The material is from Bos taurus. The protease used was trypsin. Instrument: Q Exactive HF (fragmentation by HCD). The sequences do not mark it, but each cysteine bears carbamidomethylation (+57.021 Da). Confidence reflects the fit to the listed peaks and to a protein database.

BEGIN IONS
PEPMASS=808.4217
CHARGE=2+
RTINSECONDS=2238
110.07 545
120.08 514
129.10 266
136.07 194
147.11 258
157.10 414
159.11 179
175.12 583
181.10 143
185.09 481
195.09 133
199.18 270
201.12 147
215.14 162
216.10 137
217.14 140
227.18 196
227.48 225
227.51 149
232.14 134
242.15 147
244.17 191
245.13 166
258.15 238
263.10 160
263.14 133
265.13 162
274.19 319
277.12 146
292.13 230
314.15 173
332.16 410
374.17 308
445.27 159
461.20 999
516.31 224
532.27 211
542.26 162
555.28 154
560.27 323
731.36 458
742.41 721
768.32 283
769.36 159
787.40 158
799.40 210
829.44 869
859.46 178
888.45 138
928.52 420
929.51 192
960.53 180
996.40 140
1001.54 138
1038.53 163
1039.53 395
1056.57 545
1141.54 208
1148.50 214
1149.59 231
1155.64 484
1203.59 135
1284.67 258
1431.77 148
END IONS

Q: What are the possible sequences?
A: SPFEVQVSPEAGIQK (very strong)

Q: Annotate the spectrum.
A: 461.20: b4, 829.44: y8, 742.41: y7, 1056.57: y10, 120.08: Imm-F, 1155.64: y11, 185.09: b2, 928.52: y9, 157.10: a2, 332.16: b3, 1039.53: y10-NH3, 560.27: b5, 374.17: internal PFE, 129.10: y1-H2O, 147.11: y1, 1284.67: y12, 258.15: y2-NH3, 516.31: y5, 532.27: a5, 799.40: precursor-H2O^2, 314.15: b3-H2O, 245.13: internal PF, 542.26: b5-H2O, 445.27: y4, 787.40: b7, 1431.77: y13, 242.15: internal IQ, 277.12: internal FE

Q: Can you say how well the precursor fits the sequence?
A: The error is +2.2 ppm relative to the theoretical m/z of 808.4199.

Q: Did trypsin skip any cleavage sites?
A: It has none.

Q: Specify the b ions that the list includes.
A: b2, b3, b4, b5 and b7.